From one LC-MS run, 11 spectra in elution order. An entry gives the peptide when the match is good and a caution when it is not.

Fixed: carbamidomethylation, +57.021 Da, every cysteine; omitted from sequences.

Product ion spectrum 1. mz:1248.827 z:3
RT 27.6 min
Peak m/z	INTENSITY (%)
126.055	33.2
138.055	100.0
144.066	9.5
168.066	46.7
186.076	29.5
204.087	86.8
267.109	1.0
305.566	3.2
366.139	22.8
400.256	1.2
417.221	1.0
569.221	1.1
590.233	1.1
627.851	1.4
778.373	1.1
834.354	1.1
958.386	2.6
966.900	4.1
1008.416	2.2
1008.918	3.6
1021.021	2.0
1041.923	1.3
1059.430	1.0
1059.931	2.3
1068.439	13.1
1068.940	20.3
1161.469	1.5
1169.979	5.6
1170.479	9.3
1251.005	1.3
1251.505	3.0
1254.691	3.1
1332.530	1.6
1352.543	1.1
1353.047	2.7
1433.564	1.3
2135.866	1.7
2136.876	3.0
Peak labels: 138.055 is HexNAc fragment oxonium | 204.087 is HexNAc oxonium | 168.066 is HexNAc-2H2O oxonium | 186.076 is HexNAc-H2O oxonium | 366.139 is HexHexNAc oxonium | 1068.940 is Y1++ iso1 | 1068.439 is Y1++ | 144.066 is HexNAc fragment oxonium | 1170.479 is Y2++ iso1 | 1169.979 is Y2++ | 966.900 is Y0++ | 2136.876 is Y1 iso1 | 1251.505 is Y3++ iso1 | 2135.866 is Y1 | 1251.005 is Y3++ | 834.354 is b7 | 590.233 is b5 | 417.221 is y4 | 267.109 is b2
Peptide call: HEEGHMLNCTCFGQGR carrying about 1810 Da of N-glycan of unsettled composition, taking the precursor as the M+2 isotope peak, highly likely, 90%
Neutral mass: 3743.459 Da

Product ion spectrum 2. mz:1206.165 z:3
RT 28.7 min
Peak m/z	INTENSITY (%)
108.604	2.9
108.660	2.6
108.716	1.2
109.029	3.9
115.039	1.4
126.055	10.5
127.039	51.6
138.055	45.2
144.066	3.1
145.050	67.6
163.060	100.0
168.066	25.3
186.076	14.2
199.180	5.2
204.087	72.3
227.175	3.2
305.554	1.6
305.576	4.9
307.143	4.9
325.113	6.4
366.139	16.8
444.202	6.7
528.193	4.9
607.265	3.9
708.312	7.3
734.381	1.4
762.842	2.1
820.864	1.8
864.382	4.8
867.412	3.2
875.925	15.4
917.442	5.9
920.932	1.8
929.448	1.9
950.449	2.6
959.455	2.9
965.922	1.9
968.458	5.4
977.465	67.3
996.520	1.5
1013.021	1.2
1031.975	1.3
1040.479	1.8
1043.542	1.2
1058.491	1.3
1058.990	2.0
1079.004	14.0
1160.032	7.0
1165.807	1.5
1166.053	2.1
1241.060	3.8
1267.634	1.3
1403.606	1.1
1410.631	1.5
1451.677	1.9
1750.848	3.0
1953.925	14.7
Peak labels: 204.087 is HexNAc oxonium | 977.465 is Y1++ | 138.055 is HexNAc fragment oxonium | 168.066 is HexNAc-2H2O oxonium | 366.139 is HexHexNAc oxonium | 875.925 is Y0++ | 1953.925 is Y1 | 186.076 is HexNAc-H2O oxonium | 1079.004 is Y2++ | 708.312 is y5 | 1160.032 is Y3++ | 444.202 is y3 | 199.180 is a2 | 307.143 is y2 | 528.193 is Hex2HexNAc oxonium | 607.265 is y4 | 1241.060 is Y4++ | 227.175 is b2 | 144.066 is HexNAc fragment oxonium | 1750.848 is Y0 | 762.842 is y13++ | 1043.542 is b10
Peptide call: LLSTEGSQN[Glycan:HexNAc2Hex9]ITYHCK picked at isotope +1, highly likely, 90%
Chemical formula: C144H235N23O81S; Share of listed intensity explained: 53%; Bond coverage: 5 of 14; Taxon: Mus musculus; Neutral mass: 3615.473 Da (M+1 peak)

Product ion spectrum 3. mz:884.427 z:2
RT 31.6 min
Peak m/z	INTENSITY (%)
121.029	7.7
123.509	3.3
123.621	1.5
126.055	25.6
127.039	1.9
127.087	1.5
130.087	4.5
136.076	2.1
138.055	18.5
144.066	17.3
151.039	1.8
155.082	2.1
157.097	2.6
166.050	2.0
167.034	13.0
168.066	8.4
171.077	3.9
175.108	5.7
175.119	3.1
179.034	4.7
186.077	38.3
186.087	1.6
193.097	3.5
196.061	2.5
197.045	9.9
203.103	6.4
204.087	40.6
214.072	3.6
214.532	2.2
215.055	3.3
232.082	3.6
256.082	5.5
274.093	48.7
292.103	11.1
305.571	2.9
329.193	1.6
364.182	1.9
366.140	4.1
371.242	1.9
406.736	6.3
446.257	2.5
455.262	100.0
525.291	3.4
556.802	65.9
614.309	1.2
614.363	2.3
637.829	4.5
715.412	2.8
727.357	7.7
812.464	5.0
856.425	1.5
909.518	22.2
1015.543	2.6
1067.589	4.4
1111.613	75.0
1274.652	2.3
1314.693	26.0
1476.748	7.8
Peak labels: 455.262 is y9++ | 1111.613 is Y0 | 274.093 is NeuAc-H2O oxonium | 204.087 is HexNAc oxonium | 186.077 is HexNAc-H2O oxonium | 1314.693 is Y1 | 909.518 is y9 | 138.055 is HexNAc fragment oxonium | 144.066 is HexNAc fragment oxonium | 292.103 is NeuAc oxonium | 168.066 is HexNAc-2H2O oxonium | 203.103 is b2 | 406.736 is y8++ | 175.108 is a2 | 812.464 is y8 | 366.140 is HexHexNAc oxonium | 175.119 is y1 | 715.412 is y7 | 446.257 is y9-H2O++ | 614.363 is y6 | 371.242 is y3
Peptide call: TTPPTAATPVR with O-linked sugar of composition HexNAc1Hex1NeuAc1 (+656.228 Da) (unlocalised), highly likely, 90%
Neutral mass: 1766.839 Da

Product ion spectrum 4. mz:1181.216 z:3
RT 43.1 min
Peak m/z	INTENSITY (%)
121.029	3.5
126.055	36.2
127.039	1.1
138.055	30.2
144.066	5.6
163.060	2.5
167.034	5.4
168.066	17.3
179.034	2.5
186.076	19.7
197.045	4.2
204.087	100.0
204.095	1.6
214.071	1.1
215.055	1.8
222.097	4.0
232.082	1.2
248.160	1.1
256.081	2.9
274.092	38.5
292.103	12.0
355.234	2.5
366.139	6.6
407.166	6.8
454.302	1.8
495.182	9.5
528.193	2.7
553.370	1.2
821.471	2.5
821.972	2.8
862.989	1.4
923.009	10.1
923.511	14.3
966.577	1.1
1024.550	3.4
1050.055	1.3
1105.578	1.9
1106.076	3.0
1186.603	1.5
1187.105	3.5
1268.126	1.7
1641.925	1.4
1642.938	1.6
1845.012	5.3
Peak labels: 204.087 is HexNAc oxonium | 138.055 is HexNAc fragment oxonium | 186.076 is HexNAc-H2O oxonium | 168.066 is HexNAc-2H2O oxonium | 923.511 is Y1++ iso1 | 923.009 is Y1++ | 366.139 is HexHexNAc oxonium | 144.066 is HexNAc fragment oxonium | 1845.012 is Y1 | 1187.105 is Y4++ iso1 | 1024.550 is Y2++ | 1106.076 is Y3++ iso1 | 821.972 is Y0++ iso1 | 528.193 is Hex2HexNAc oxonium | 821.471 is Y0++ | 355.234 is b3 | 1105.578 is Y3++ | 454.302 is b4 | 1642.938 is Y0 iso1 | 1186.603 is Y4++ | 1641.925 is Y0 | 553.370 is b5 | 248.160 is y2 | 966.577 is b8
Peptide call: LLQVVYLHSNNITK, glycosylated (about 1899 Da of glycan, composition uncertain), taking the precursor as the M+1 isotope peak, highly likely, 90%
Neutral mass: 3540.626 Da

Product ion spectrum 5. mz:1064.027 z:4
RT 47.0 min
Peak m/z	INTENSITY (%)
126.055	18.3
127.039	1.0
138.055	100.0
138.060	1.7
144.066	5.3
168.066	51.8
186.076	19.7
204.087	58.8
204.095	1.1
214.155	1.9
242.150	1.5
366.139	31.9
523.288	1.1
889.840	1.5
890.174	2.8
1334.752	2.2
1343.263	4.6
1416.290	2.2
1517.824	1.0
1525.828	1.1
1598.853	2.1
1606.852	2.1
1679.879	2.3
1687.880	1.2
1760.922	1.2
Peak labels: -
Peptide call: not identified
Neutral mass: 4252.079 Da

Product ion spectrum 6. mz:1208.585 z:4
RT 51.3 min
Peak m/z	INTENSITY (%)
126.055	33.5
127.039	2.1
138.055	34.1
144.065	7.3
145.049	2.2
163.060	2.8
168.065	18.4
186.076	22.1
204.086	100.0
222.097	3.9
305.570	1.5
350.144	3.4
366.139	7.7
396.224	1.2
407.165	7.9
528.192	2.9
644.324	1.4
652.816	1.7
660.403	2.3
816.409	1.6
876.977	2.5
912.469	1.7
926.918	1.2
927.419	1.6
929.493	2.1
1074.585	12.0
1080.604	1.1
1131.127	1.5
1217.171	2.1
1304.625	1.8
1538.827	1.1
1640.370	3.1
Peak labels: -
Peptide call: no confident match
Neutral mass: 4830.311 Da

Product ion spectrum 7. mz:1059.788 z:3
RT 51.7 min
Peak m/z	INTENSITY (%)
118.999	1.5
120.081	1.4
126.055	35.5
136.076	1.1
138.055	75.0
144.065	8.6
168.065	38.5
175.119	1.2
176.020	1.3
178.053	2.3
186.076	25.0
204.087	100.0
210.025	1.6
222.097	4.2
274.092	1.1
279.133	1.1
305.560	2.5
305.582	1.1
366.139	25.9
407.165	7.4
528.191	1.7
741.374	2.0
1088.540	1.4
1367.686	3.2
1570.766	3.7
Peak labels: -
Peptide call: no confident match
Neutral mass: 3176.342 Da

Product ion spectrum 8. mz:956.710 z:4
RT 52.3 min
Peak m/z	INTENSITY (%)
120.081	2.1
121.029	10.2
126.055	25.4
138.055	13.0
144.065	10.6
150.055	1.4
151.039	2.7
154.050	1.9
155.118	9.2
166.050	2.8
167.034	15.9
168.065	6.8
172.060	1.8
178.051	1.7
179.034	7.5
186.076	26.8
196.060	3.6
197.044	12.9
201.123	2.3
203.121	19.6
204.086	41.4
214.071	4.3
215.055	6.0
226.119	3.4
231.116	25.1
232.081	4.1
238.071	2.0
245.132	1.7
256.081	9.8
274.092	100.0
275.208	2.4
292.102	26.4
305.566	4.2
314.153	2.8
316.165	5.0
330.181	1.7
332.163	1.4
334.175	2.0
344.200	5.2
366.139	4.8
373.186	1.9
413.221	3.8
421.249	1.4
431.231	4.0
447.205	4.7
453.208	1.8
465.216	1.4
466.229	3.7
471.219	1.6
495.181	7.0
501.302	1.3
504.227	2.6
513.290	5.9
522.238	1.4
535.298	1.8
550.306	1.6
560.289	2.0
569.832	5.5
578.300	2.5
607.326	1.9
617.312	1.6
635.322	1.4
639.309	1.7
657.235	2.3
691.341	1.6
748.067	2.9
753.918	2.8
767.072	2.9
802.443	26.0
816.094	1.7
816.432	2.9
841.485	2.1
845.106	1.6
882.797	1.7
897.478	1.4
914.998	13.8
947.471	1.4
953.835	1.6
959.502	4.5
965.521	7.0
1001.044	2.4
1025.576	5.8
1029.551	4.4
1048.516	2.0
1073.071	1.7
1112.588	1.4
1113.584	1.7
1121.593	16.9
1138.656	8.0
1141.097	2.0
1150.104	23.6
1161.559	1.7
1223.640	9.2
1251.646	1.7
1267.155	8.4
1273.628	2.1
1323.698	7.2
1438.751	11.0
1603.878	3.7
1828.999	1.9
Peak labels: 274.092 is NeuAc-H2O oxonium | 204.086 is HexNAc oxonium | 186.076 is HexNAc-H2O oxonium | 292.102 is NeuAc oxonium | 802.443 is y15++ | 231.116 is b2 | 1150.104 is y23++ | 203.121 is a2 | 1121.593 is y22++ | 914.998 is y17++ | 138.055 is HexNAc fragment oxonium | 1438.751 is Y0++ | 144.065 is HexNAc fragment oxonium | 1223.640 is y24++ | 1267.155 is y25++ | 1138.656 is y10 | 1323.698 is y26++ | 965.521 is y18++ | 168.065 is HexNAc-2H2O oxonium | 513.290 is y9++ | 1025.576 is y9 | 569.832 is y10++ | 344.200 is b3 | 366.139 is HexHexNAc oxonium | 959.502 is Y0+++ | 1029.551 is y20++ | 431.231 is b4 | 413.221 is b4-H2O | 1603.878 is y15 | 466.229 is int PPGVD | 226.119 is int PQ | 816.432 is y24+++ iso1 | 767.072 is y23+++ | 748.067 is y22+++ | 753.918 is y14++ | 314.153 is int MLS-H2O | 578.300 is b5 | 1001.044 is y19++ | 275.208 is y2 | 201.123 is int LS | 657.235 is HexHexNAcNeuAc oxonium | 841.485 is y7 | 1273.628 is b13 | 120.081 is imm(F) | 1141.097 is y23-H2O++ | 560.289 is b5-H2O | 1048.516 is b11 | 1828.999 is y17 | 607.326 is a6 | 535.298 is y15+++ | 816.094 is y24+++ | 245.132 is int ML | 882.797 is y26+++ | 1073.071 is y21++ | 617.312 is b6-H2O | 845.106 is y25+++ | 550.306 is a5 | 421.249 is y7++ | 947.471 is b10 | 635.322 is b6 | 332.163 is int MLS | 1112.588 is y22-H2O++ | 501.302 is y4
Peptide call: VMLSFGPSGATPQPPGVDLPSPSRPEKK with O-linked sugar of composition HexNAc1Hex1NeuAc2 (+947.323 Da) (unlocalised), highly likely, 90%
Neutral mass: 3822.811 Da

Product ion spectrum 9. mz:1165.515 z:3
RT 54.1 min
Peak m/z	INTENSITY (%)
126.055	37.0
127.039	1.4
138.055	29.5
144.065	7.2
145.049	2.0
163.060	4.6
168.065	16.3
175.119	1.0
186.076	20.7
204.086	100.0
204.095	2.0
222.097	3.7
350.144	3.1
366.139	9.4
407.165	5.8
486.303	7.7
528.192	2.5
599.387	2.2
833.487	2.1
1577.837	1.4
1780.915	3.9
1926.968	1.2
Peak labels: 204.086 is HexNAc oxonium | 138.055 is HexNAc fragment oxonium | 186.076 is HexNAc-H2O oxonium | 168.065 is HexNAc-2H2O oxonium | 366.139 is HexHexNAc oxonium | 486.303 is y4 | 144.065 is HexNAc fragment oxonium | 1780.915 is Y1 | 528.192 is Hex2HexNAc oxonium | 599.387 is y5 | 833.487 is y7 | 1577.837 is Y0 | 1926.968 is Y1+Fuc | 175.119 is y1
Peptide call: MIENGSLSFLPTLR, glycosylated (about 1915 Da of glycan, composition uncertain), taking the precursor as the M+2 isotope peak, highly likely, 90%
Neutral mass: 3493.523 Da

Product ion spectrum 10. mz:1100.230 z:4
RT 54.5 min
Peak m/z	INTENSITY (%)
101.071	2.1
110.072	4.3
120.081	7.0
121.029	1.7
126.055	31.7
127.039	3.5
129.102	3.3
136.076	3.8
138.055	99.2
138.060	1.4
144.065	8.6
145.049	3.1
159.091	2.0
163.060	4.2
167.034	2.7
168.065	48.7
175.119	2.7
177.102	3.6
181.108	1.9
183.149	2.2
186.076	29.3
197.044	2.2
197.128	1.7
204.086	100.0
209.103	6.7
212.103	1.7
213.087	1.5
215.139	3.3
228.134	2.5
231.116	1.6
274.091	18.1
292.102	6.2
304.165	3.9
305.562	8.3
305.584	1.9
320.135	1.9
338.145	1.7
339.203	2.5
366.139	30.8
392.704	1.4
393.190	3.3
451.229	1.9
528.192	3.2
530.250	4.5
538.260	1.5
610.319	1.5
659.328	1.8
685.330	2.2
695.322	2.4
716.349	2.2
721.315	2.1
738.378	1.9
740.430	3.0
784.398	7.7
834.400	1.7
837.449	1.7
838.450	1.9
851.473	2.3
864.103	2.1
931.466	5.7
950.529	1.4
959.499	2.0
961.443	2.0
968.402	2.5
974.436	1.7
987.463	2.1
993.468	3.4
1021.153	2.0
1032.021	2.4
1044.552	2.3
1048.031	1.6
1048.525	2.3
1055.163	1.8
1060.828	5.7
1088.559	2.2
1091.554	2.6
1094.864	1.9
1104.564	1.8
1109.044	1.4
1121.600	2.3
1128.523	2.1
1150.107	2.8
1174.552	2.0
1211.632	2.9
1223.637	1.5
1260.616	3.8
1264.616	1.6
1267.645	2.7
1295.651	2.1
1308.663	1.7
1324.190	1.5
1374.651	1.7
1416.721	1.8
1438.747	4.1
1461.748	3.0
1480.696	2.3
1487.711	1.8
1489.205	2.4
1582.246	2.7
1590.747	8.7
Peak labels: 204.086 is HexNAc oxonium | 138.055 is HexNAc fragment oxonium | 168.065 is HexNAc-2H2O oxonium | 366.139 is HexHexNAc oxonium | 186.076 is HexNAc-H2O oxonium | 1590.747 is Y1++ | 144.065 is HexNAc fragment oxonium | 784.398 is b7 | 120.081 is imm(F) | 209.103 is b2 | 931.466 is b8 | 1060.828 is Y1+++ | 530.250 is y4 | 110.072 is imm(H) | 1260.616 is b11 | 393.190 is y3 | 215.139 is int LT | 528.192 is Hex2HexNAc oxonium | 175.119 is y1 | 1489.205 is Y0++ | 1044.552 is b9 | 716.349 is y6 | 685.330 is b6 | 1128.523 is Y2+++ | 1174.552 is y10 | 181.108 is a2 | 451.229 is b4 | 320.135 is b3-H2O | 659.328 is b12++ | 1416.721 is b13 | 338.145 is b3 | 974.436 is y8 | 197.128 is int LT-H2O | 538.260 is b5 | 392.704 is b7++
Peptide call: HAELSFVFLTDGVTGNDSLEESVHSMR, glycosylated (about 1419 Da of glycan, composition uncertain), taking the precursor as the M+1 isotope peak, highly likely, 90%
Neutral mass: 4396.891 Da

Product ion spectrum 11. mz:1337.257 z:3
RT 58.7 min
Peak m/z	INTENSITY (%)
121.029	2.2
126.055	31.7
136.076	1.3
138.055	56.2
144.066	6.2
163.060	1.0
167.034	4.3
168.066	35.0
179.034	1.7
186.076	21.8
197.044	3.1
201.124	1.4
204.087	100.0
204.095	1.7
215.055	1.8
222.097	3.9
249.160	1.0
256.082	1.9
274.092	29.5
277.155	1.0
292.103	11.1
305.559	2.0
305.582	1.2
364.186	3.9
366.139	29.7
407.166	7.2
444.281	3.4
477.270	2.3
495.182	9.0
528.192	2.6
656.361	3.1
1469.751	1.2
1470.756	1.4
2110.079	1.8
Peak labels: -
Peptide call: unassigned
Neutral mass: 4008.749 Da

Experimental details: The sample is from Mus musculus. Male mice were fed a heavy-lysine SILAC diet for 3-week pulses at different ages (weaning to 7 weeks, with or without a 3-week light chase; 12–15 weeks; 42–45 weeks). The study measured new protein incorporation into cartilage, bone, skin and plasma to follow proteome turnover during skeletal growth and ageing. The digest was prepared with trypsin. The peptide ions were fragmented by HCD.